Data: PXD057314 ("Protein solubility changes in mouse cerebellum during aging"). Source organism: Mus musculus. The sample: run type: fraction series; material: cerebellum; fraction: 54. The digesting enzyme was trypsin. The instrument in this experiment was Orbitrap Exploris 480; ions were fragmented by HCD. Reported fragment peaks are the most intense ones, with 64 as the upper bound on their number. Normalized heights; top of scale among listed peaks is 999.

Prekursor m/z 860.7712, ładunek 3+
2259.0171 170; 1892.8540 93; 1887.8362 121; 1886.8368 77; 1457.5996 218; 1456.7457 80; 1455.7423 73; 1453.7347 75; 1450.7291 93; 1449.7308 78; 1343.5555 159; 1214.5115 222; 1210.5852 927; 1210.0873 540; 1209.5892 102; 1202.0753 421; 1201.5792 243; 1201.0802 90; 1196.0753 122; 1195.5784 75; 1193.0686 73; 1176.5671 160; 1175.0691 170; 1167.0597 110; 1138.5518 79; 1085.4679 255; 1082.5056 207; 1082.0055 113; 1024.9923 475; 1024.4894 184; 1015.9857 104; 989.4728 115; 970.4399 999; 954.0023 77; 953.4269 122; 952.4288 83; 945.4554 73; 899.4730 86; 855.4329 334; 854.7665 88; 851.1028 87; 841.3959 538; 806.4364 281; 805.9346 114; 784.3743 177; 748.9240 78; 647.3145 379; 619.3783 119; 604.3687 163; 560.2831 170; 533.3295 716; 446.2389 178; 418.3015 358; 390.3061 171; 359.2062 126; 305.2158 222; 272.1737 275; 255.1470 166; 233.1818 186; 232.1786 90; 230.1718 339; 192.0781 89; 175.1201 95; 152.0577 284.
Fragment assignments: 175.1201: y1, 272.1737: y2, 359.2062: y3, 446.2389: y4, 560.2831: y5, 647.3145: y6, 784.3743: y7, 841.3959: y8, 970.4399: y9, 1085.4679: y10, 1214.5115: y11, 1343.5555: y12, 1457.5996: y13, 945.4554: y14^2, 1024.4894: y16^2, 1082.0055: y17^2, 418.3015: b1, 533.3295: b2, 604.3687: b3, 619.3783: b6^2, 805.9346: b9^2, 255.1470: y2-NH3, 952.4288: y9-H2O, 1015.9857: y16-NH3^2, 390.3061: a1, 854.7665: precursor-H2O^3, 305.2158: cleaved tag, 1082.5056: y17^2 iso1
Leading candidate: (tmtpro)-IDASK(tmtpro)NEEDEGHSNSSPR (99%)
Mods: a TMTpro tag on the N-terminus and a TMTpro tag on K5; Elemental formula: C93[13C]14H172N28[15N]4O41; Theoretical neutral mass: 2579.2709 Da; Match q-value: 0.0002; From protein: Heterogeneous nuclear ribonucleoprotein D0 (Hnrnpd, Q60668); Protein positions: 68-85; Species: Mus musculus; Order not fixed by the main ion series: none